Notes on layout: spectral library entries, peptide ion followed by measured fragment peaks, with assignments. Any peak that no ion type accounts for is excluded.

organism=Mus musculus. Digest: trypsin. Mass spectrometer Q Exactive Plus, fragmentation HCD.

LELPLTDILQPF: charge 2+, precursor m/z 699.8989
x=101.071 y=6 imm(Q)
x=102.055 y=3 imm(E)
x=120.081 y=18 imm(F)
x=166.086 y=7 y1
x=183.149 y=4 LP-28 internal
x=199.180 y=3 IL-28 internal
x=201.123 y=3 DI-28 internal
x=211.144 y=6 LP internal
x=215.139 y=11 a2
x=227.175 y=2 IL internal
x=229.119 y=2 DI internal
x=242.149 y=7 LQ internal
x=243.133 y=21 b2
x=263.139 y=100 y2
x=294.181 y=4 PLT-18 internal
x=312.190 y=5 PLT internal
x=330.166 y=4 LTD internal
x=342.205 y=3 DIL internal
x=356.218 y=4 b3
x=373.187 y=5 y3-18
x=427.219 y=24 PLTD internal
x=453.270 y=2 b4
x=540.302 y=16 PLTDI internal
x=653.386 y=11 PLTDIL internal
x=764.416 y=4 b7-18
x=782.433 y=11 b7
x=877.511 y=2 b8-18
x=895.515 y=8 b8
How sure: very strong

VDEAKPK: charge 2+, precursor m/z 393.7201
x=70.066 y=22 imm(P)
x=72.082 y=100 imm(V)
x=84.045 y=8 imm(E-18)
x=84.081 y=17 imm(K-17)
x=88.040 y=3 imm(D)
x=102.055 y=5 imm(E)
x=129.102 y=45 y1-18
x=130.087 y=5 y1-17
x=147.113 y=6 y1
x=187.108 y=13 a2
x=200.139 y=10 AK internal
x=215.103 y=12 b2
x=217.082 y=2 DE-28 internal
x=226.155 y=4 y2-18
x=244.166 y=19 y2
x=245.077 y=4 DE internal
x=277.668 y=3 y5-18^2
x=316.114 y=4 DEA internal
x=344.187 y=2 y6^2
x=372.259 y=4 y3
x=443.298 y=7 y4
x=554.332 y=3 y5-18
x=572.341 y=12 y5
x=687.368 y=18 y6
How sure: very strong